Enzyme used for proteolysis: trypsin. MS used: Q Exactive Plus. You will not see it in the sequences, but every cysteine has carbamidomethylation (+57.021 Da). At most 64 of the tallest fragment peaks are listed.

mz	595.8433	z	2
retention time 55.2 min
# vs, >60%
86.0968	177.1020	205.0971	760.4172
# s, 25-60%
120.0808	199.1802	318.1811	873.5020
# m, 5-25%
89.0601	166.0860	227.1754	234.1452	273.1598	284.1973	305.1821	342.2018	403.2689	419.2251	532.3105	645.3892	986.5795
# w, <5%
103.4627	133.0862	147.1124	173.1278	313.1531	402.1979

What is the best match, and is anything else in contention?
GFLLDLLNASK
Estimated confidence: 99%

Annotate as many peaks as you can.
L/I immonium 86.0968; a2 177.1020; b2 205.0971; y7 760.4172; y8 873.5020; b3 318.1811; F immonium 120.0808; int(LL-CO) 199.1802; y5 532.3105; y4 419.2251; int(LL) 227.1754; y9 986.5795; int(LLD) 342.2018; y3 305.1821; y6 645.3892; y2 234.1452; y1 147.1124; y4-NH3 402.1979

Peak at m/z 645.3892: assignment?
Identity of m/z 645.3892: y6 - the last 6 residues (LLNASK), charge 1+.

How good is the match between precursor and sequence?
theoretical_mz=595.8426; error=+1.2 ppm.